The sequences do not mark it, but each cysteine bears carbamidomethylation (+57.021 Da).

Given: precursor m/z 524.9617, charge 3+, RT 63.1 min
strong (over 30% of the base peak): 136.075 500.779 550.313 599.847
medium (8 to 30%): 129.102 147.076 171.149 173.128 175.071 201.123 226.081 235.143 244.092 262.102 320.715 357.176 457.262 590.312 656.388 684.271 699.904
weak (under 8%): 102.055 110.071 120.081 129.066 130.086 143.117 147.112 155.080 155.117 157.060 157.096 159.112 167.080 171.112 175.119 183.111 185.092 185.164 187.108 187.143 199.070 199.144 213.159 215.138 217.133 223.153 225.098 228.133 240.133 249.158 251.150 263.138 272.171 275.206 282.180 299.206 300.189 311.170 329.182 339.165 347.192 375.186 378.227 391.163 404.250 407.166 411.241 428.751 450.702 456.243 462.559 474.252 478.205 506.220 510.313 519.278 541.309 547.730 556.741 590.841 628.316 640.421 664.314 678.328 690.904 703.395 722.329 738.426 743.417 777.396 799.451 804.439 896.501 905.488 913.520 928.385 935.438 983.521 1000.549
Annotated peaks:
175.119	y1 +R
272.171	y2 +P
640.421	y5 +LVR
320.715	y5++
378.227	y6++ +D
428.751	y7++ +T
913.520	y8 +G
457.262	y8++
1000.549	y9 +S
500.779	y9++
550.313	y10++ +V
599.847	y11++ +V
656.388	y12++ +I
699.904	y13++ +S
743.417	y14++ +S
175.071	b2 +SS
262.102	b3 +S
375.186	b4 +I
474.252	b5 +V
411.241	y3-NH3
510.313	y4-NH3
738.426	y6-NH3
983.521	y9-NH3
541.309	y10-H2O++
590.841	y11-H2O++
690.904	y13-H2O++
157.060	b2-H2O
244.092	b3-H2O
357.176	b4-H2O
456.243	b5-H2O
147.076	a2
347.192	a4
159.112	internal VS-CO
171.149	internal VV-CO
173.128	internal SI-CO
183.111	internal SI-H2O
185.164	internal IV-CO
187.108	internal VS
199.144	internal VV
201.123	internal SI
213.159	internal IV
282.180	internal SIV-H2O
300.189	internal SIV
Sequences that fit:
* SSSIVVSGTDLVRPR 0.99
Modified residues: none
Elemental formula: C66H117N21O23
Cleavages seen: 12 of 14
Protein: Fumarylacetoacetase (Mp_3g04940, A0AAF6AXJ0)
Taxon: Marchantia polymorpha

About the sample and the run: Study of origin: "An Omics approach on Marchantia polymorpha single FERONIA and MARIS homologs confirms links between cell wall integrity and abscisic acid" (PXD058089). The origin of the sample is Marchantia polymorpha. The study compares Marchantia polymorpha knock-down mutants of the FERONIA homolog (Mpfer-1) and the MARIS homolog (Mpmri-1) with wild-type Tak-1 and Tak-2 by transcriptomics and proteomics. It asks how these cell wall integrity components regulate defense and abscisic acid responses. Sample conditions: run type: fraction series; material: thallus with rhizoids; pooled conditions: Tak-1, Tak-2, Mpfer-1, Mpmri-1; extract: strong cation exchange fractionation; fraction: SCX fraction 8. Peptides were produced with trypsin as the protease. Setup: Q Exactive Plus, HCD.